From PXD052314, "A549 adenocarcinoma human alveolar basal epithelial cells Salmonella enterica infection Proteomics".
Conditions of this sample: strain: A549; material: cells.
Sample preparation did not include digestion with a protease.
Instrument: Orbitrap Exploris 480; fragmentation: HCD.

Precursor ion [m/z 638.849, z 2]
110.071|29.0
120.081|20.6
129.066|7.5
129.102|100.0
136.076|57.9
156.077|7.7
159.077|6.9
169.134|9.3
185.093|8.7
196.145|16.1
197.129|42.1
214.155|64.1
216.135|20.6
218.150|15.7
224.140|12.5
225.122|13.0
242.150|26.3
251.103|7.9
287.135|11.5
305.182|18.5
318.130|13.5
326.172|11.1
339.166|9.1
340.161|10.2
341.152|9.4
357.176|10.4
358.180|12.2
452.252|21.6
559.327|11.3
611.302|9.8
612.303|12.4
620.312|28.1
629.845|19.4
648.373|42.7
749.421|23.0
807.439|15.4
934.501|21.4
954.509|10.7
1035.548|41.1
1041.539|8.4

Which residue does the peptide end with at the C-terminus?
Alanine [A].

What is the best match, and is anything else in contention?
QLTGQTPVFSKA
Confidence: 99%

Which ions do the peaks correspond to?
- 214.155: a2+
- 648.373: y6+
- 197.129: int. PV
- 1035.548: y10+
- 242.150: b2+
- 749.421: y7+
- 452.252: y4+
- 934.501: y9+
- 120.081: imm(F)
- 216.135: int. SK
- 629.845: precursor-H2O++
- 305.182: y3+
- 218.150: y2+
- 807.439: b8-H2O+
- 225.122: b2-NH3+
- 224.140: b2-H2O+
- 612.303: b6-NH3+
- 287.135: int. TGQ
- 559.327: int. PVFSK
- 326.172: b3-NH3+
- 954.509: b9-H2O+
- 169.134: int. PV-CO
- 1041.539: b10-H2O+
- 159.077: int. TG

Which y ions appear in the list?
y2, y3, y4, y6, y7, y9 and y10.

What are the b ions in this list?
b2.

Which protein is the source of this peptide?
Large ribosomal subunit protein uL5 (RPL11, P62913, Homo sapiens), residues 42 to 53.

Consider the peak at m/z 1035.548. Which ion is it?
The identity of the m/z 1035.548 peak is y10+: the last 10 residues (TGQTPVFSKA), charge 1+.